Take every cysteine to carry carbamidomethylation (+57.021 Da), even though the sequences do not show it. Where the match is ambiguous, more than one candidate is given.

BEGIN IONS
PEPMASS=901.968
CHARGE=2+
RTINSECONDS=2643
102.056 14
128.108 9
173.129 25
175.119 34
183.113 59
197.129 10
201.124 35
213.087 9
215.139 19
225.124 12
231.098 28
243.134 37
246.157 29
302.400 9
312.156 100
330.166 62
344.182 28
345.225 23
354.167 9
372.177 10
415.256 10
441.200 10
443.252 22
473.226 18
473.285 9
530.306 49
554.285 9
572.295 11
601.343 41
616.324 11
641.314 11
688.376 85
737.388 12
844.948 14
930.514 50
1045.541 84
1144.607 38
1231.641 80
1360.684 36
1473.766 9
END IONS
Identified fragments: 175.12 y1; 246.16 y2; 345.23 y3; 473.29 y4; 530.31 y5; 601.34 y6; 688.38 y7; 930.51 y8; 1045.54 y9; 1144.61 y10; 1231.64 y11; 616.32 y11++; 1360.68 y12; 1473.77 y13; 737.39 y13++; 201.12 b2; 330.17 b3; 443.25 b4; 572.30 b5; 183.11 b2-H2O; 312.16 b3-H2O; 554.29 b5-H2O; 641.31 b6-H2O; 173.13 a2; 415.26 a4; 213.09 internal-TE-H2O; 215.14 internal-EL-CO; 225.12 internal-EL-H2O; 231.10 internal-TE; 243.13 internal-EL; 344.18 internal-TEL; 354.17 internal-ELE-H2O; 372.18 internal-ELE; 473.23 internal-TELE; 102.06 imm. E
Top hit: VTELESVDK[GG]SAGQVAR
Assignment confidence: very high
Chemical formula: C74H127N23O29
Explained intensity: 96%
Protein match: TNF receptor-associated factor 3 (TRAF3, Q13114)
Protein positions: 361-376
Observed mass: 1801.921 Da

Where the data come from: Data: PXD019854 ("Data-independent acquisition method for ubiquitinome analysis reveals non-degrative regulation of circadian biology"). Species sampled: Homo sapiens. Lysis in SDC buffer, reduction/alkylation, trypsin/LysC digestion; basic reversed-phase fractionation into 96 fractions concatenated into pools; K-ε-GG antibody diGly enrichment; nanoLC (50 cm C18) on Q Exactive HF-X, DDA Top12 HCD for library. Sample conditions: strain: U2OS; material: cells; treatment: MG132 (proteasome inhibitor); dose: 10 µM; time: 4 h; medium: DMEM with 10% fetal bovine serum; extract: diGly (K-ε-GG) antibody enrichment; fraction: pool P1. Digestion enzyme: trypsin. The experiment used HCD for fragmentation.